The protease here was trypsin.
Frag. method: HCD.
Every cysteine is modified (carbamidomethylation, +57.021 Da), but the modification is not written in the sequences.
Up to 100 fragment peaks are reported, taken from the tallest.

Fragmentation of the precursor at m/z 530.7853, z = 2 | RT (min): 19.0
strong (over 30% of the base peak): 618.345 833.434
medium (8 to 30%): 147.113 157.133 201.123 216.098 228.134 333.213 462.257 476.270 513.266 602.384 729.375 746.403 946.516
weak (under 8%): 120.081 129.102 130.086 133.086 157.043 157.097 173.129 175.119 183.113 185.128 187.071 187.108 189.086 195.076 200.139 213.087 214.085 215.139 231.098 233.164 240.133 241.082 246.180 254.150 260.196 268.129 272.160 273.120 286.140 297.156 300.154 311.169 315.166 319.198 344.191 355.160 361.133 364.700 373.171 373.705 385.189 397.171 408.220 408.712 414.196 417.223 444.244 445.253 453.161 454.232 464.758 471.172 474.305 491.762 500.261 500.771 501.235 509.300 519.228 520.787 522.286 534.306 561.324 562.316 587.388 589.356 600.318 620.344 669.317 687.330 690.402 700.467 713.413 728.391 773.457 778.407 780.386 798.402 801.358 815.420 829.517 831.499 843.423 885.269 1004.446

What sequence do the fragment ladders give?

The precursor at m/z 530.7853 with charge 2+ has a neutral mass of 1059.556 Da.

y series read C-terminus first; origin at water plus a proton (19.018):
y1 147.113: +128.095 = K
y2 246.180: +99.067 = V
y3 333.213: +87.033 = S
y4 462.257: +129.044 = E
y5 561.324: +99.067 = V
y6 618.345: +57.021 = G
y7 746.403: +128.058 = Q
y8 833.434: +87.031 = S
y9 946.516: +113.082 = L/I
MH+ minus the last y ion: 114.05 = perhaps N, or G + G

b ladder from the N-terminus, baseline proton = 1.007:
b2 228.134: +227.127 = a gap that may be A + R, or L/I + N, or Q + V (this step gives no order)
b3 315.166: +87.032 = S

Together the steps give {114.05}LSQGVESVK, with each open stretch written as its mass. I and L are not distinguished.

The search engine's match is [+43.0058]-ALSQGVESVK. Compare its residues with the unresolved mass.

Gap 114.05 -> [+43.0058]-A (114.043)
The whole peptide comes to 1059.556 Da, against 1059.556 measured.

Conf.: confident, 99%
Peak labels:
147.113,y1
246.180,y2
333.213,y3
462.257,y4
561.324,y5
618.345,y6
746.403,y7
373.705,y7²⁺
833.434,y8
417.223,y8²⁺
946.516,y9
228.134,b2
315.166,b3
129.102,y1-H2O
130.086,y1-NH3
444.244,y4-H2O
272.160,y5-H2O²⁺
728.391,y7-H2O
729.375,y7-NH3
364.700,y7-H2O²⁺
815.420,y8-H2O
408.220,y8-H2O²⁺
408.712,y8-NH3²⁺
464.758,y9-H2O²⁺
297.156,b3-H2O
200.139,a2
157.097,int. GV
173.129,int. LS-CO
183.113,int. LS-H2O
187.108,int. SV
201.123,int. LS
216.098,int. SQ
268.129,int. GVE-H2O
273.120,int. SQG
286.140,int. GVE
373.171,int. GVES
414.196,int. QGVE